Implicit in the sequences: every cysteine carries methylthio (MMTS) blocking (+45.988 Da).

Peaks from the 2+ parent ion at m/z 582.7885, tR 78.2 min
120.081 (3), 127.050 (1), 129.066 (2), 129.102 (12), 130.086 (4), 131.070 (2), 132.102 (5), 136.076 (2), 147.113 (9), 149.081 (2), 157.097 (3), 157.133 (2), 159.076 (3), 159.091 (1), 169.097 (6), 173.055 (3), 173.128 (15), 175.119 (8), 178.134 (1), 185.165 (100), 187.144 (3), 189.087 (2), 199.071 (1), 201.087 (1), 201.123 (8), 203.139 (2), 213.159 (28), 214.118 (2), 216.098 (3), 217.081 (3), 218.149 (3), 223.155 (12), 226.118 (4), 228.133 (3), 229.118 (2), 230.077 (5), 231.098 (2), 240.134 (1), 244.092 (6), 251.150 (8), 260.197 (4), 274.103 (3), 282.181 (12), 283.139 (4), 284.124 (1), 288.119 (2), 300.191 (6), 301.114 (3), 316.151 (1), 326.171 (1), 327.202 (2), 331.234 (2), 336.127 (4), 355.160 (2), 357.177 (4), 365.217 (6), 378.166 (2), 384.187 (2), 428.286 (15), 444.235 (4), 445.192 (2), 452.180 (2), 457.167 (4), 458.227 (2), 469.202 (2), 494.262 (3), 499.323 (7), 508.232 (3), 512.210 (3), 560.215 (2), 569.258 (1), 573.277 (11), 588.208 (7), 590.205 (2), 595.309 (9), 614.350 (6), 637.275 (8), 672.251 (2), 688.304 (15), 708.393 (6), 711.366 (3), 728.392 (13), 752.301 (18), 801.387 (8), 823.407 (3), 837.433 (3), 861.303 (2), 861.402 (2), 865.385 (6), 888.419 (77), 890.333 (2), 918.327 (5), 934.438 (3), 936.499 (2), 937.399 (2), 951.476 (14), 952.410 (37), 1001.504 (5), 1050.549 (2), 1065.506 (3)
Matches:
1. VISIDEWM[+15.9949]R 99%
Modified residues: oxidation on M8; Calculated mass: 1163.5645 Da; Error: -1.8 ppm; Backbone bonds with an ion: 7 of 8; From protein: LysM domain-containing protein (AXG93_4448s1050, A0A176VD03); Residues: 1507-1515; Taxon: Marchantia polymorpha
Marked peaks: Imm-W at 159.091 | y1 at 175.119 | a2 at 185.165 | b2 at 213.159 | b3-H2O at 282.181 | b3 at 300.191 | int. SID at 316.151 | y3-CH4SO at 444.235 | int. SIDE at 445.192 | y3 at 508.232 | y4-CH4SO at 573.277 | y4 at 637.275 | y5-CH4SO at 688.304 | y5 at 752.301 | y6-CH4SO at 801.387 | y6 at 865.385 | y7-CH4SO at 888.419 | y7 at 952.410 | y8-CH4SO at 1001.504 | y8 at 1065.506
Probably co-isolated: HICGMTGDGVNDAPALK (3+), giving y1 at 147.113 | b2 at 251.150 | y2 at 260.197 | y3 at 331.234 | y4 at 428.286 | b4 at 457.167 | y5 at 499.323 | b5 at 588.208 | y6 at 614.350 | y7 at 728.392 | b8 at 861.303 | b9 at 918.327

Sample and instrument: Species of origin: Marchantia polymorpha. The enzyme used for digestion was trypsin. Which instrument and fragmentation? Orbitrap Exploris 480 and HCD.